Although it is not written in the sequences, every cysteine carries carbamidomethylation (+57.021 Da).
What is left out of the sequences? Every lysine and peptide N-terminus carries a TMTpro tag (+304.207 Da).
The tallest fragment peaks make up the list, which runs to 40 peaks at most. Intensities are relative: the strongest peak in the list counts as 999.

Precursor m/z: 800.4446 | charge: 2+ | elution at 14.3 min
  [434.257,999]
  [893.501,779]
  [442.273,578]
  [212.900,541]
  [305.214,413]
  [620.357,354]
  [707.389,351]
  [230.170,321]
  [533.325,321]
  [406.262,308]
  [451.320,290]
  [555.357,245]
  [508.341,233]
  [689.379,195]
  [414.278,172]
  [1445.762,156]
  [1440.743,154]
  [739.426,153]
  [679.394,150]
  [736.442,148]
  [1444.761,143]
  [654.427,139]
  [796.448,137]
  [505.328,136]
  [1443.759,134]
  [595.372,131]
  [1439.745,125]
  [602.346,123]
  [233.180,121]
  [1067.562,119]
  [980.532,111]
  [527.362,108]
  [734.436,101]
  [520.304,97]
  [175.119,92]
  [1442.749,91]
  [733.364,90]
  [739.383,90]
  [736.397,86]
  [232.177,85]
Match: EVSSPGGSSGK
Estimated confidence: very strong, 99%
Modified residues: only the fixed ones
Elemental formula: C55[13C]14H116N14[15N]4O24
Error: -0.9 ppm
Cleavages seen: 9 of 10
Species: Rattus norvegicus
Interpreted peaks:
ion	m/z
cleaved tag	305.21
a1+	406.26
b1+	434.26
y1+	451.32
a2+	505.33
y2+	508.34
b2+	533.33
y3+	595.37
b3-H2O+	602.35
b3+	620.36
a4+	679.39
b4-H2O+	689.38
b4+	707.39
y5+	739.43
y6+	796.45
y7+	893.50
y8+	980.53
y9+	1067.56

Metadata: The sample was obtained from Rattus norvegicus. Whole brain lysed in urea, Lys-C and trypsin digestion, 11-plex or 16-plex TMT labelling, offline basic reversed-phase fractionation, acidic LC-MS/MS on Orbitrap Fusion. Conditions of this sample: material: whole brain. The digestion used trypsin. Instrument used: Orbitrap Fusion. Fragmentation used: HCD.